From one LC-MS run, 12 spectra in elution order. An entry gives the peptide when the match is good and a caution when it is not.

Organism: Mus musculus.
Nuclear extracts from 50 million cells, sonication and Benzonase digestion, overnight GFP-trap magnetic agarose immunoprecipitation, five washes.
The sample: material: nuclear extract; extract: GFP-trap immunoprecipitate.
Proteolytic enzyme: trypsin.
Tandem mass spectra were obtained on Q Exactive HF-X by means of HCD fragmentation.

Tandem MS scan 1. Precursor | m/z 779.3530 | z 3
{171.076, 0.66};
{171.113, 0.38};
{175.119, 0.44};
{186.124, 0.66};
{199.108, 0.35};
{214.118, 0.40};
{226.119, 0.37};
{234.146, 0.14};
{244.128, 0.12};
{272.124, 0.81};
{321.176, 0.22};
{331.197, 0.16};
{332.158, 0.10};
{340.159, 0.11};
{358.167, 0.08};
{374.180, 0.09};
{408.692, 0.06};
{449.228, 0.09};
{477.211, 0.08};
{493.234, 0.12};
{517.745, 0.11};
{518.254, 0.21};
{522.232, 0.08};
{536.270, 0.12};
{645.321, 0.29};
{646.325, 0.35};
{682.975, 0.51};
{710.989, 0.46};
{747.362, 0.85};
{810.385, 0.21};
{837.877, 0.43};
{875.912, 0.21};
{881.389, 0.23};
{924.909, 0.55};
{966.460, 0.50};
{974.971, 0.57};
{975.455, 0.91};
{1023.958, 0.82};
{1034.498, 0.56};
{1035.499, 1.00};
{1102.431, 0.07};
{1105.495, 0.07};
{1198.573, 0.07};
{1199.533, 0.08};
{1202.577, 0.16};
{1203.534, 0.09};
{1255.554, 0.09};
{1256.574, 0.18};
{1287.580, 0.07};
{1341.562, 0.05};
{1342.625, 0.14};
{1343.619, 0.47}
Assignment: STTPTSSPFRATSTS(ph)PNSQSSK (confidence 0.70) / STTPTSSPFRATS(ph)TSPNSQSSK (confidence 0.20) / STTPTSSPFRATST(ph)SPNSQSSK (confidence 0.05)
Too few site-determining ions to place the modification firmly.
Explained peaks for the leading candidate:
234.146  y2
321.176  y3
449.228  y4
536.270  y5
747.362  y7
374.180  y7²⁺
1102.431  y10
837.877  y15²⁺
881.389  y16²⁺
924.909  y17²⁺
1023.958  y19²⁺
682.975  y19³⁺
518.254  y5-H2O
408.692  y8-H3PO4²⁺
1105.495  y11-H3PO4
875.912  y17-H3PO4²⁺
974.971  y19-H3PO4²⁺
171.076  b2-H2O
272.124  b3-H2O
332.158  int(SPF)

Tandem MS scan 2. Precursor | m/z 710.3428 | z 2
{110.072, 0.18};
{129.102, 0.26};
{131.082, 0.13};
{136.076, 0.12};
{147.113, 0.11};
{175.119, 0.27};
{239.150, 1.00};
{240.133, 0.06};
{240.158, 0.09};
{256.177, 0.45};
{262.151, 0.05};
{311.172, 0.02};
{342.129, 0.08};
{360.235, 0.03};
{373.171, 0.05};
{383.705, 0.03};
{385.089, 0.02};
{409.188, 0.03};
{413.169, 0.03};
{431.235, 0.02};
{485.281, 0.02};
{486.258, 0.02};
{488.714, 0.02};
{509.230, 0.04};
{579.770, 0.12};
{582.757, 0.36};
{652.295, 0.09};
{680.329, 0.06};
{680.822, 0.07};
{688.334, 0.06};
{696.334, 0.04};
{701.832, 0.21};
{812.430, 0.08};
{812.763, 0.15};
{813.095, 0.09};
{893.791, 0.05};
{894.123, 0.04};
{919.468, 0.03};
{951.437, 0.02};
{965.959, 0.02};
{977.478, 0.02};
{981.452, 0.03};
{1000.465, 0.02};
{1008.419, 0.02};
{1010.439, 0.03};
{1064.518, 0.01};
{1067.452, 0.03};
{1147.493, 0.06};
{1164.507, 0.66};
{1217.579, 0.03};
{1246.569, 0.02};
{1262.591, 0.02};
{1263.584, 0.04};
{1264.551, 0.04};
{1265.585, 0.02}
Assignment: RVPYHDPQIS(ph)K (confidence 0.45) / RVPY(ph)HDPQISK (confidence 0.40) / anything else (confidence 0.15)
Too few site-determining ions to place the modification firmly.
Explained peaks for the leading candidate:
147.113  y1
1067.452  y8
1164.507  y9
582.757  y9²⁺
1263.584  y10
256.177  b2
129.102  y1-H2O
409.188  y3-H2O
239.150  b2-NH3
701.832  p-NH3²⁺
110.072  immonium H
136.076  immonium Y

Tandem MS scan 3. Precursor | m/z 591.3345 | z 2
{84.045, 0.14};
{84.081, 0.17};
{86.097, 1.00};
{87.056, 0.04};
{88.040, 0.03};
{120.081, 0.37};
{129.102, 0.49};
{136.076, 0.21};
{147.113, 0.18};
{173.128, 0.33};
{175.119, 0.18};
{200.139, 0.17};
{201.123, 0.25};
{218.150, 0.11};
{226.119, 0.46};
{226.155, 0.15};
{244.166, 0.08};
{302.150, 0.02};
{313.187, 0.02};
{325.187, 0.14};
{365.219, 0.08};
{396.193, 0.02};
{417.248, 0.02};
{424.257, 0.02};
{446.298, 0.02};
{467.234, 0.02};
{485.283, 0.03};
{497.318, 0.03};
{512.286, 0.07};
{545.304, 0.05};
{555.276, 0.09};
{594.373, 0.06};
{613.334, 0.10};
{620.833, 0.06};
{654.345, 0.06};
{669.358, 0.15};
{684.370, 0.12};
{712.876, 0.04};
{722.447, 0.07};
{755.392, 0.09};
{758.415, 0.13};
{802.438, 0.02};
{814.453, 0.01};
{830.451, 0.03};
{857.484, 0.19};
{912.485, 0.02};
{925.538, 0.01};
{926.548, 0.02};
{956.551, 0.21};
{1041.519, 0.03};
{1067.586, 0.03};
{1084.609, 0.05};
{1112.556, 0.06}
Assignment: PQVVNVQELR (confidence 0.99)
Explained peaks:
175.119  y1
417.248  y3
545.304  y4
758.415  y6
857.484  y7
956.551  y8
1084.609  y9
226.119  b2
325.187  b3
424.257  b4
1067.586  y9-NH3
313.187  int(VVN)
84.045  immonium E-H2O
86.097  immonium L/I
87.056  immonium N

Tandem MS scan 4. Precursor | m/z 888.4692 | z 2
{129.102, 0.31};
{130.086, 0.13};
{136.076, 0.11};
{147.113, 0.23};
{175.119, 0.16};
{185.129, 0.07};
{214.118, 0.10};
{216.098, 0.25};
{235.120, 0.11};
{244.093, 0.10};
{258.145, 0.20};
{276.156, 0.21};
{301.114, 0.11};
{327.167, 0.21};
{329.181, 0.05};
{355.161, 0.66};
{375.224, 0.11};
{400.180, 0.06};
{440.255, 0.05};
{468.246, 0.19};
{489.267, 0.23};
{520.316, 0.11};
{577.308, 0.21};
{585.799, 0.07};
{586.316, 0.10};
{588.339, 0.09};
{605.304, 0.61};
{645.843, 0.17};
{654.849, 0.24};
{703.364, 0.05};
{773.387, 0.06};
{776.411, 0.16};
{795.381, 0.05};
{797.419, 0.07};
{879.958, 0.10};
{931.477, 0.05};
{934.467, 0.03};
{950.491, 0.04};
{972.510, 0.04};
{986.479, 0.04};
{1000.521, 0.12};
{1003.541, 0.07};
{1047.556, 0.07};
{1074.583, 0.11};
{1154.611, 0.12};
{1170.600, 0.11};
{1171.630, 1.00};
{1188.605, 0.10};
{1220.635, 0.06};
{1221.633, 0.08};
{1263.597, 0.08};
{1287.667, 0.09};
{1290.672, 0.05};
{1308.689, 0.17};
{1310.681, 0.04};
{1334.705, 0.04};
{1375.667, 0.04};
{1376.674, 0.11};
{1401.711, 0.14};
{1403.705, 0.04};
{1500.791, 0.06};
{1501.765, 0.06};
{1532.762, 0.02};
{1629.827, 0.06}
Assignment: SN(-nh3)GLIHPANISTVNVEK (confidence 0.70) / anything else (confidence 0.30)
Explained peaks:
147.113  y1
276.156  y2
375.224  y3
489.267  y4
588.339  y5
776.411  y7
1003.541  y9
1074.583  y10
1171.630  y11
586.316  y11²⁺
1308.689  y12
654.849  y12²⁺
355.161  b4
468.246  b5
605.304  b6
773.387  b8
1000.521  b10
1188.605  b12
1287.667  b13
1401.711  b14
1500.791  b15
1629.827  b16
129.102  y1-H2O
130.086  y1-NH3
258.145  y2-H2O
1154.611  y11-NH3
577.308  y11-H2O²⁺
1290.672  y12-H2O
645.843  y12-H2O²⁺
1170.600  b12-H2O
585.799  b12-H2O²⁺
327.167  a4
879.958  p-NH3²⁺
214.118  int(VN)
235.120  int(HP)

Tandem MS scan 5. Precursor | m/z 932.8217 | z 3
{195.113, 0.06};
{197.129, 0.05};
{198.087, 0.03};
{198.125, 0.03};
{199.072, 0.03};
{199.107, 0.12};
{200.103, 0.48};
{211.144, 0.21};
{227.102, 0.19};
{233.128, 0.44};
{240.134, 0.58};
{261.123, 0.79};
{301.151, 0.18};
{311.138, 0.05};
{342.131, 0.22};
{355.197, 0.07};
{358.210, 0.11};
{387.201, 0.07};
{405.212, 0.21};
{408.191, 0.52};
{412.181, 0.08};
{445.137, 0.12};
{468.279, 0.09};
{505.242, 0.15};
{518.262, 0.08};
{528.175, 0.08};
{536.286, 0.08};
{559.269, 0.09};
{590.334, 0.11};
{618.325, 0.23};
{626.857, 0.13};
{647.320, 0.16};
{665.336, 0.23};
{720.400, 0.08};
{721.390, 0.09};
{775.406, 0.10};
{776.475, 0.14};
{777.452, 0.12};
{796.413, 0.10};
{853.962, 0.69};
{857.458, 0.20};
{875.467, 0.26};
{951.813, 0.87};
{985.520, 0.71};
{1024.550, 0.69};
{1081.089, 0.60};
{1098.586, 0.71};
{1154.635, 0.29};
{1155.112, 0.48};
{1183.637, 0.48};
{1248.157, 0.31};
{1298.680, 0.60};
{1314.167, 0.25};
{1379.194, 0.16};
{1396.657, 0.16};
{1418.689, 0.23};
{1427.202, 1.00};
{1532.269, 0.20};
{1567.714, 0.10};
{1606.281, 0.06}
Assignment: AQTEGINISEEALNHLGEIGTKTTLR at M+1 (confidence 0.90)
Explained peaks:
720.400  y13²⁺
1098.586  y20²⁺
1183.637  y22²⁺
1248.157  y23²⁺
1298.680  y24²⁺
200.103  b2
301.151  b3
412.181  b4-H2O

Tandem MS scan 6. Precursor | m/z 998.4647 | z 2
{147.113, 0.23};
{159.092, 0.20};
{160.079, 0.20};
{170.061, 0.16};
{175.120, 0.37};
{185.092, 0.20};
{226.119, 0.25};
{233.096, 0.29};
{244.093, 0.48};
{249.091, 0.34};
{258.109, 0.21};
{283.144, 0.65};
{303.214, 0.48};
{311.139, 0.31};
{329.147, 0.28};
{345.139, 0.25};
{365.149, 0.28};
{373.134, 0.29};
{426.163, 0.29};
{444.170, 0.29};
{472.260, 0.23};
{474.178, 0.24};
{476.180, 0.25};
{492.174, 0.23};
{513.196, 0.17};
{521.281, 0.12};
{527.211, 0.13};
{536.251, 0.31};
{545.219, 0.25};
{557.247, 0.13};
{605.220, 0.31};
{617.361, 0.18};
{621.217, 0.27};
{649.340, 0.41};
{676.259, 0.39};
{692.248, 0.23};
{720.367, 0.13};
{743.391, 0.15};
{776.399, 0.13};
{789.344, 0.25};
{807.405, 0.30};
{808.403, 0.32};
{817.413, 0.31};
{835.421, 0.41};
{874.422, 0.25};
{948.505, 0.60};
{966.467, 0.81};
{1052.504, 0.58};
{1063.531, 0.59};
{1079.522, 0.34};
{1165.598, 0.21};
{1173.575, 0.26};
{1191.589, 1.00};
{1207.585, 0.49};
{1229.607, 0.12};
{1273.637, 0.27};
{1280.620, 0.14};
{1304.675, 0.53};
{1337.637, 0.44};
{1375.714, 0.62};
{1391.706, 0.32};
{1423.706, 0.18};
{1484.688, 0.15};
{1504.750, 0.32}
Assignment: M(ox)TDQEAIQDLWQW(diox)RK (confidence 0.90)
Explained peaks:
147.113  y1
303.214  y2
521.281  y3
649.340  y4
835.421  y5
948.505  y6
1063.531  y7
1191.589  y8
1304.675  y9
1375.714  y10
1504.750  y11
874.422  y13²⁺
249.091  b2
492.174  b4
621.217  b5
692.248  b6
1173.575  y8-H2O
808.403  y12-NH3²⁺
185.092  b2-CH4SO
966.467  p-CH4SO²⁺
329.147  int(QEA)
345.139  int(TDQ)
373.134  int(DQE)
444.170  int(DQEA)
159.092  immonium W

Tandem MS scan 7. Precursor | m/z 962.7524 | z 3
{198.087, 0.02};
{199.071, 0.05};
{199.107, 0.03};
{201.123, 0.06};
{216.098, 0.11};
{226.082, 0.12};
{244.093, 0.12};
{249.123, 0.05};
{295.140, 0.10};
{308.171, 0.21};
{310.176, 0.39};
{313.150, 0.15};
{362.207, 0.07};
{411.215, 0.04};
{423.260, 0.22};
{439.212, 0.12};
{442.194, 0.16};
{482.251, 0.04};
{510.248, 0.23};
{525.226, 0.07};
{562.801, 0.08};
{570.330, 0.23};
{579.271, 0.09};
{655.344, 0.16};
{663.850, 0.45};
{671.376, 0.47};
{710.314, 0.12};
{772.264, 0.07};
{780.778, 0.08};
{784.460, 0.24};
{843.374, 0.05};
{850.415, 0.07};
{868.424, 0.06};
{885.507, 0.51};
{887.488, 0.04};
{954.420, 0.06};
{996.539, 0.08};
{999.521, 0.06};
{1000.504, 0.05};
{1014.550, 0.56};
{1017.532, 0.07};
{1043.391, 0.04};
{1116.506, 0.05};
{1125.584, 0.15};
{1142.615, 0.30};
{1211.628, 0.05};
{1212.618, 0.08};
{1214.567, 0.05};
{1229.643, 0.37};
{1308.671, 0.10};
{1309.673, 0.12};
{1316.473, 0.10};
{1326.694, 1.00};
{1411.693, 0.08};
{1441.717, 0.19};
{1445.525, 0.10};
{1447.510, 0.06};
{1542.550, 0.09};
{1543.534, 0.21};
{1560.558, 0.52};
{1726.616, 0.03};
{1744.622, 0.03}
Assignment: LGHMACM(ox)VE(-h2o)NECEDPSQETITFLYK (confidence 0.35) / LGHMACM(ox)VENE(-h2o)CEDPSQETITFLYK (confidence 0.35) / LGHMACM(ox)VENECE(-h2o)DPSQETITFLYK (confidence 0.15) / anything else (confidence 0.15)
Too few site-determining ions to place the modification firmly.
Explained peaks for the leading candidate:
310.176  y2
423.260  y3
570.330  y4
671.376  y5
784.460  y6
885.507  y7
1014.550  y8
1142.615  y9
1229.643  y10
1326.694  y11
663.850  y11²⁺
1441.717  y12
308.171  b3
439.212  b4
510.248  b5
1445.525  b13
1560.558  b14
780.778  b14²⁺
996.539  y8-H2O
1125.584  y9-NH3
562.801  y9-H2O²⁺
1211.628  y10-H2O
1212.618  y10-NH3
1308.671  y11-H2O
1309.673  y11-NH3
1542.550  b14-H2O
1543.534  b14-NH3
772.264  b14-NH3²⁺
1726.616  b16-H2O
1043.391  b19-NH3²⁺
411.215  a4
482.251  a5
198.087  int(E(-h2o)N-CO)
216.098  int(SQ)
226.082  int(E(-h2o)N)
244.093  int(NE)
249.123  int(TF)
295.140  int(PSQ-H2O)
313.150  int(PSQ)
362.207  int(ITF)
442.194  int(PSQE)

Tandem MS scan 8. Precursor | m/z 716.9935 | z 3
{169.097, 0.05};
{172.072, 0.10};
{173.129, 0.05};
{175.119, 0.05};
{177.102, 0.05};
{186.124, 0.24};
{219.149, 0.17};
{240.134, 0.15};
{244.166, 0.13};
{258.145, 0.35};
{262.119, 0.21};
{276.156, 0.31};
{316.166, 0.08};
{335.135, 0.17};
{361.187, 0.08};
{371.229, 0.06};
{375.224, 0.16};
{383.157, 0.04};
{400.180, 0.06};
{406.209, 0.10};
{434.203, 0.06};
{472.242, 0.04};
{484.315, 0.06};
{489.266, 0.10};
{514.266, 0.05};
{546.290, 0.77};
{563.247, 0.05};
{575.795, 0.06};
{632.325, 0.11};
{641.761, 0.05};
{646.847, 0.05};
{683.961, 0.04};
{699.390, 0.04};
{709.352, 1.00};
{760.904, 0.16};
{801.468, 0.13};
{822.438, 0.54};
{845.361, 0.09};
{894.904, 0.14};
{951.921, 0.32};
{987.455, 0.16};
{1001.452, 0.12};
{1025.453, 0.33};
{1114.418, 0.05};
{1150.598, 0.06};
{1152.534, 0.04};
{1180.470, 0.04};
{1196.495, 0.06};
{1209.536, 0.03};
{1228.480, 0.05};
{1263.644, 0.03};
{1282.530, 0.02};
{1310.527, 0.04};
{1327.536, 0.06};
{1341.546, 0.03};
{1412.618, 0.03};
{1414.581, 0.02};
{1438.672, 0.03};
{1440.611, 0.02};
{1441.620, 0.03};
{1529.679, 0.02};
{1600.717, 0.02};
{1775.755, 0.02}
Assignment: M(ox)NCD(-h2o)RVFNVFCLYGNVEK (confidence 0.35) / anything else (confidence 0.65)
Explained peaks:
276.156  y2
375.224  y3
489.266  y4
546.290  y5
709.352  y6
822.438  y7
1327.536  b11
1440.611  b12
258.145  y2-H2O
472.242  y4-NH3
1412.618  a12
172.072  int(GN)
262.119  int(FN)
335.135  int(YGN)
361.187  int(VFN)
400.180  int(GNVE)
434.203  int(YGNV)
1441.620  b12 13C

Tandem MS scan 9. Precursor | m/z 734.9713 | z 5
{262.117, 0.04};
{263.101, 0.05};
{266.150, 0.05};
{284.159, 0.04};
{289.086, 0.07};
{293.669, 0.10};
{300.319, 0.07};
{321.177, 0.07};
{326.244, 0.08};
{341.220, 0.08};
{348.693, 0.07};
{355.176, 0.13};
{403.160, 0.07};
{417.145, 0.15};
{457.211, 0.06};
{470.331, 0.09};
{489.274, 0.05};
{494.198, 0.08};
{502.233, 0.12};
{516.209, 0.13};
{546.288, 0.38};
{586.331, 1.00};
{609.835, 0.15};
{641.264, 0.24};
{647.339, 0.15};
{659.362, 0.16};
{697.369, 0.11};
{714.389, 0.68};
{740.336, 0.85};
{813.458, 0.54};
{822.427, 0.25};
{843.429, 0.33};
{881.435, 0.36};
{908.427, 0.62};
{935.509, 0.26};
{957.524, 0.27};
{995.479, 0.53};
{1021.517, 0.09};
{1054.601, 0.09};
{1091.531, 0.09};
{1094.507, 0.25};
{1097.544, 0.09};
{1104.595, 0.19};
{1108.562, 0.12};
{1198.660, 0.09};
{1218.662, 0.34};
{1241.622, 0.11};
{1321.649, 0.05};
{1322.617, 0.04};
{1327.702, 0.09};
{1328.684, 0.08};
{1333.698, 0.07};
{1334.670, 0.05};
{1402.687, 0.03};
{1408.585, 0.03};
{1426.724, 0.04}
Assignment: VLIVDWDVHHGQGTQFIFDQDPSVLYFSIHR at M+2 (confidence 0.55) / anything else (confidence 0.45)
Explained peaks:
659.362  y5
822.427  y6
935.509  y7
1218.662  y10
609.835  y10²⁺
1333.698  y11
326.244  b3
843.429  b15²⁺
321.177  y5-H2O²⁺
266.150  int(PSV-H2O)
284.159  int(PSV)
516.209  int(VDWD)

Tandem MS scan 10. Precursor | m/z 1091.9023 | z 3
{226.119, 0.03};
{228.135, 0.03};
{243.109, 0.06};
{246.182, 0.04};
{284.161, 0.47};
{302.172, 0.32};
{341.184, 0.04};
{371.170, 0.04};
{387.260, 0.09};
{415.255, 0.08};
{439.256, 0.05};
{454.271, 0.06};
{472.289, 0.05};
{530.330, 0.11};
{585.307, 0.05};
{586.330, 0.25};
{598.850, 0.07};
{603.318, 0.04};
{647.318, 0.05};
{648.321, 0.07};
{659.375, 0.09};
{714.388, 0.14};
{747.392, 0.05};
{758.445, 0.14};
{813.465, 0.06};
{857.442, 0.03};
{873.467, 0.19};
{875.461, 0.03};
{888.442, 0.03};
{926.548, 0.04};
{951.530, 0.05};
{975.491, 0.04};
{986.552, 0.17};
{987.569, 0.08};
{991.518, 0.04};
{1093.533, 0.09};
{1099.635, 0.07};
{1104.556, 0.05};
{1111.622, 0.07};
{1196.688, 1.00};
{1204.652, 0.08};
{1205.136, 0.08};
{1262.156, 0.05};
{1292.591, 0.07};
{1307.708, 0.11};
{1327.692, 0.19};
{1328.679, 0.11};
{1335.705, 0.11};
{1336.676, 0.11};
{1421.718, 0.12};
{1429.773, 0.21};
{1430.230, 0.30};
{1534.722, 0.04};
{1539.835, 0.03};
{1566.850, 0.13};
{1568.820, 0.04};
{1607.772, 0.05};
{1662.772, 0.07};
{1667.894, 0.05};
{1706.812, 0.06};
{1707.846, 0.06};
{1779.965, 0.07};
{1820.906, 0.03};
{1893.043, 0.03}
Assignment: TSLIGMFDSDANKLNVNQQPLLDVEGNLVK at M+1 (confidence 0.99)
Explained peaks:
246.182  y2
530.330  y5
659.375  y6
758.445  y7
873.467  y8
986.552  y9
1099.635  y10
1196.688  y11
598.850  y11²⁺
1566.850  y14
1779.965  y16
1893.043  y17
1204.652  y22²⁺
1262.156  y23²⁺
302.172  b3
415.255  b4
603.318  b6
1607.772  b15
284.161  b3-H2O
454.271  b5-H2O
585.307  b6-H2O
387.260  a4
226.119  int(QP)
228.135  int(LN)
243.109  int(NQ)
371.170  int(NQQ)
439.256  int(PLLD)

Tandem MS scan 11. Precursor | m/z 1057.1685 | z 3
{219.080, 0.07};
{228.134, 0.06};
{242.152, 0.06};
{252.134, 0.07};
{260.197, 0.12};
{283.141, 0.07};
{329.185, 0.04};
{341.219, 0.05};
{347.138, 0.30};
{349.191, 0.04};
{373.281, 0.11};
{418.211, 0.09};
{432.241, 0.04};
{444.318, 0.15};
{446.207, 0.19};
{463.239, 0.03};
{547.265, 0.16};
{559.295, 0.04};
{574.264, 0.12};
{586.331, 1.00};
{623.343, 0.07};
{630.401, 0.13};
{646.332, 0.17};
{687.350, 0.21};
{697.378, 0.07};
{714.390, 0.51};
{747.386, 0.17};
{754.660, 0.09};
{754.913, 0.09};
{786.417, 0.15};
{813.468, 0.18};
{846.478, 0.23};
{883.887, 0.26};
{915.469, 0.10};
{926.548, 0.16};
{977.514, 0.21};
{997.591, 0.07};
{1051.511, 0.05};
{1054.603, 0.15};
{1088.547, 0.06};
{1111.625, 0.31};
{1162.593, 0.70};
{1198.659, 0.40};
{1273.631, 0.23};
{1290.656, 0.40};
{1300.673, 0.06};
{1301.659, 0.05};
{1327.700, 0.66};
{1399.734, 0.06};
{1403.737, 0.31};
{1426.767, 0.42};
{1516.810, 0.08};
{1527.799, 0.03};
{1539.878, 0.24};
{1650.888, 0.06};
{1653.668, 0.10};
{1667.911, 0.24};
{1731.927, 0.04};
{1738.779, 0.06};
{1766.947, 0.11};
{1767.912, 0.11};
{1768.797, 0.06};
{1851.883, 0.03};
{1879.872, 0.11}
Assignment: RFGADVTCGE(-h2o)M(ox)AVCTNLLQGQMSEWALLK (confidence 0.60) / RFGADVTCGEM(ox)AVCT(-h2o)NLLQGQMSEWALLK (confidence 0.20) / anything else (confidence 0.20)
Too few site-determining ions to place the modification firmly.
Explained peaks for the leading candidate:
260.197  y2
373.281  y3
444.318  y4
630.401  y5
846.478  y7
977.514  y8
1162.593  y10
1290.656  y11
1403.737  y12
1516.810  y13
1731.927  y15
432.241  b4
547.265  b5
646.332  b6
747.386  b7
1653.668  b16
883.887  b17²⁺
1879.872  b18
1088.547  y9-NH3
1273.631  y11-NH3
1051.511  p-NH3³⁺
329.185  int(TNL)
341.219  int(NLL)
347.138  int(QMS)

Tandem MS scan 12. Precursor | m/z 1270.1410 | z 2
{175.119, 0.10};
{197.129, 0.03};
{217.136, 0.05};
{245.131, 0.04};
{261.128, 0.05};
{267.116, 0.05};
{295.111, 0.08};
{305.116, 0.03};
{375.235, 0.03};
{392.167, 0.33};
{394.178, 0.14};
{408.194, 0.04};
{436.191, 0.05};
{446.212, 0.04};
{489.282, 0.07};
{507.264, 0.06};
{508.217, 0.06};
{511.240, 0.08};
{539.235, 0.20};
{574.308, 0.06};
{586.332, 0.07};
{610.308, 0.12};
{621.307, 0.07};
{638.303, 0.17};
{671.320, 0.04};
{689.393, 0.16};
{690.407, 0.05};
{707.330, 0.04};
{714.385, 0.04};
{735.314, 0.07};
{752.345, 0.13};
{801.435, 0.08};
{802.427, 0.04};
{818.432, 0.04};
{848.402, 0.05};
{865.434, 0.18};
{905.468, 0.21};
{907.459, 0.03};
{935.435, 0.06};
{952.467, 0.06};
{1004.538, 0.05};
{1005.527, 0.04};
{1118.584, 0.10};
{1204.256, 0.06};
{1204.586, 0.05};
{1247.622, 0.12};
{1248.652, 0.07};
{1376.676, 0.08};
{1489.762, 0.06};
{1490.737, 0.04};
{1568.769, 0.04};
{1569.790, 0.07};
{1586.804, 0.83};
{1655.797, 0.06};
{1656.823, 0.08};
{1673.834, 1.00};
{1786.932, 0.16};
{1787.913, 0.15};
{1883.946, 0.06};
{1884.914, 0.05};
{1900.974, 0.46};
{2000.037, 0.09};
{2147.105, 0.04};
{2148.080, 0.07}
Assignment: M(ox)LMFVNISPLEENVSESLNSLR at M+1 (confidence 0.55) / MLM(ox)FVNISPLEENVSESLNSLR at M+1 (confidence 0.30)
Too few site-determining ions to place the modification firmly.
Explained peaks for the leading candidate:
175.119  y1
375.235  y3
489.282  y4
689.393  y6
818.432  y7
905.468  y8
1004.538  y9
1118.584  y10
1247.622  y11
1376.676  y12
1489.762  y13
1586.804  y14
1673.834  y15
1786.932  y16
1900.974  y17
2000.037  y18
2147.105  y19
261.128  b2
392.167  b3
539.235  b4
638.303  b5
752.345  b6
865.434  b7
952.467  b8
1568.769  y14-H2O
1569.790  y14-NH3
1656.823  y15-NH3
1883.946  y17-NH3
197.129  b2-CH4SO
574.308  b5-CH4SO
735.314  b6-NH3
801.435  b7-CH4SO
848.402  b7-NH3
935.435  b8-NH3
511.240  a4
610.308  a5
217.136  int(LM-CO)
245.131  int(LM)